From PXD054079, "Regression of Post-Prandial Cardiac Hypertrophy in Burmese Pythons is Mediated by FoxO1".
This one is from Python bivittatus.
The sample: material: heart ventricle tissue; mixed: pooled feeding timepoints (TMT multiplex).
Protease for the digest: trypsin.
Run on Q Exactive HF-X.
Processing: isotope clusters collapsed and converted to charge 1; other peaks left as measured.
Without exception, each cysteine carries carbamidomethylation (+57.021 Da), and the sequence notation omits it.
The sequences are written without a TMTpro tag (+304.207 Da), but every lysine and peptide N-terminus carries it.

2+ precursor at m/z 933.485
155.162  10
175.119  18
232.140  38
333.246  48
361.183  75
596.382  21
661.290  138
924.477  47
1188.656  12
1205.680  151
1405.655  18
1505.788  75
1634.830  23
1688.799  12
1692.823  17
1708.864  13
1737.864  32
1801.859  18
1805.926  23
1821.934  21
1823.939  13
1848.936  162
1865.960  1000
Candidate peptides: {"RTAALSSVDGQDEGR": "90%"}
Modified residues: only the fixed ones
Formula: C69[13C]7H129N23[15N]2O29
Calculated monoisotopic mass: 1864.9564 Da
Explained intensity: 80%
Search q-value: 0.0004
Source protein: Myosin-binding protein C, cardiac-type-like (LOC103067958, A0A9F2R9T7)
Protein positions: 282-296
Organism: Python bivittatus
Measured neutral mass: 1864.955 Da
Fragment ions: [(175.119, "y1"), (232.140, "y2"), (361.183, "y3"), (661.290, "y6"), (1405.655, "y14"), (1205.680, "b9"), (1505.788, "b12"), (1634.830, "b13"), (1188.656, "b9-NH3"), (924.477, "p-H2O^2+"), (1865.960, "p")]